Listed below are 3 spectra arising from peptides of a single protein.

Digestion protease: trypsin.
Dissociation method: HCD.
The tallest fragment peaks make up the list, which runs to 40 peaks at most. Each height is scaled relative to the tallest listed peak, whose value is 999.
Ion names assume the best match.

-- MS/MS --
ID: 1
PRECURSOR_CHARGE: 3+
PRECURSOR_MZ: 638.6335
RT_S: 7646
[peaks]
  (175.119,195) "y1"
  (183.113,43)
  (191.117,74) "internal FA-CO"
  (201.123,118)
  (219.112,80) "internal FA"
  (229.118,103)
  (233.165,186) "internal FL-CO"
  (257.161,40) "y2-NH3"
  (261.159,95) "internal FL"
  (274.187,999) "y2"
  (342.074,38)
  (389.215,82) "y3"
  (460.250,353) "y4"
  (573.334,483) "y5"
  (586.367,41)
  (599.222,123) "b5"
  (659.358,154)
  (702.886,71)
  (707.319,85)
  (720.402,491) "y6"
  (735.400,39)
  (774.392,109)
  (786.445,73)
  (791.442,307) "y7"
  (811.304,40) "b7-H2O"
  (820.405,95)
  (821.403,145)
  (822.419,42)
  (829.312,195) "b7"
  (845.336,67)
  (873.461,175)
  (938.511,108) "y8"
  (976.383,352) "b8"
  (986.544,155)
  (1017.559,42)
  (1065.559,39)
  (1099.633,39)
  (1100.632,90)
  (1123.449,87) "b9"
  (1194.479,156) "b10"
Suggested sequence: MNSHETEFFAFLADVR - 99%

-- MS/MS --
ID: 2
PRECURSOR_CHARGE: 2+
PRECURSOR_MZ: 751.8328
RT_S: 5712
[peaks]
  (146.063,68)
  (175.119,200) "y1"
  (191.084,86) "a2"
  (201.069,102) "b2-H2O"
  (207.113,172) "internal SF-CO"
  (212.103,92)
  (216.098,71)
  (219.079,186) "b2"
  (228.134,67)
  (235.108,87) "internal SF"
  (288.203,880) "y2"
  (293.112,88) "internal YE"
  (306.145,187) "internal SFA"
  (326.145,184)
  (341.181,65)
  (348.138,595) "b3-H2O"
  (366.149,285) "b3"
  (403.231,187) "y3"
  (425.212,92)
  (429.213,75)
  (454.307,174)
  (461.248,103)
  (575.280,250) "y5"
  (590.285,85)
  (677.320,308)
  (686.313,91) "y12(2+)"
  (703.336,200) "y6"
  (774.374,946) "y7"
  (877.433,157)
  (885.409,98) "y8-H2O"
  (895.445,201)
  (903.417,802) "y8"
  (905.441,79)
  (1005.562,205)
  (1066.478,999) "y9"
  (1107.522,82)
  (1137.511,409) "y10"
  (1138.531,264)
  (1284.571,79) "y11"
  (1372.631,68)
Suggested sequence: MSFAYEAQGDDLR - 99%

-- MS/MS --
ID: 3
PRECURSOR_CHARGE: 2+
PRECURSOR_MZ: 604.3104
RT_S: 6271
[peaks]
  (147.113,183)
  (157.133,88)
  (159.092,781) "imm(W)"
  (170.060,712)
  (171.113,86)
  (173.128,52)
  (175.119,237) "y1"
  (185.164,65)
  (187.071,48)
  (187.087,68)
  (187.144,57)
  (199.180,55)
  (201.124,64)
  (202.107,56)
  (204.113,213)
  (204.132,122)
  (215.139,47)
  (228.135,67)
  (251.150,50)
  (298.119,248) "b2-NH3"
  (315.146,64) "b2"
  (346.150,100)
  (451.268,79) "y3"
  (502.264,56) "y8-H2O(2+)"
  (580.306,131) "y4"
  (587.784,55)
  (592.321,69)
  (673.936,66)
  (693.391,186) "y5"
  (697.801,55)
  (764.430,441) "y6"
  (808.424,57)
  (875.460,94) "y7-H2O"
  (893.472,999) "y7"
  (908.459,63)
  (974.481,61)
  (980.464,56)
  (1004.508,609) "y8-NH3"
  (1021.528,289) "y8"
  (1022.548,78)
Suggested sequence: WQEALELYR - 99%

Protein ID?
Uncharacterized protein (B9G79_00880, A0A1Z3N434, Bdellovibrio bacteriovorus).

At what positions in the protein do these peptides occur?
WQEALELYR (87-95), MSFAYEAQGDDLR (116-128), MNSHETEFFAFLADVR (295-310).

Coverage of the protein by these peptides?
Covered residues: 38/370 (10%).